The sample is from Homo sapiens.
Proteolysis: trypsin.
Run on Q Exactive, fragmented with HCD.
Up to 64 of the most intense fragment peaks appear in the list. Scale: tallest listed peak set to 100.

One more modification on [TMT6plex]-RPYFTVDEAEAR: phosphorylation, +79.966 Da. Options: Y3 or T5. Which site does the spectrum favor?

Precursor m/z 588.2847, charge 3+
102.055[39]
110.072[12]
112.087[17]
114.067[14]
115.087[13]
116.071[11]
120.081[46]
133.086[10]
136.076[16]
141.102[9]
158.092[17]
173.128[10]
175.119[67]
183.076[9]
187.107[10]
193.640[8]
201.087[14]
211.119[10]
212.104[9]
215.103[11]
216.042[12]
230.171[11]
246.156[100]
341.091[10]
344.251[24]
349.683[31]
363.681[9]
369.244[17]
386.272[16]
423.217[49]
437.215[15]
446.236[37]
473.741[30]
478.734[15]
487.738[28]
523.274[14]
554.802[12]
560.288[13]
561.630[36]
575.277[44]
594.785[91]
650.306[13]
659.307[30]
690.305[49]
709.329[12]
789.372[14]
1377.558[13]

[TMT6plex]-RPY[Phospho]FTVDEAEAR, with Y3 as the site. Supporting ion data: b3^2 at 363.681 and b4^2 at 437.215. Fit: Y3, not T5.

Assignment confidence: 99%
Fragment assignments: imm. E 102.06; imm. R-17 112.09; imm. F 120.08; imm. Y 136.08; y1-17 158.09; y1 175.12; int(EA-18) 183.08; int(VD-28) 187.11; b1^2 193.64; int(EA) 201.09; int(VD) 215.10; imm. Y(ph) 216.04; whole tag 230.17; y2 246.16; int(PY[Phospho]) 341.09; b3^2 363.68; b1 386.27; b4^2 437.22; y4 446.24; b5-18^2 478.73; b5^2 487.74; y5 575.28; b7^2 594.79; b8-18^2 650.31; b8^2 659.31; y6 690.31; b3-17 709.33; y7 789.37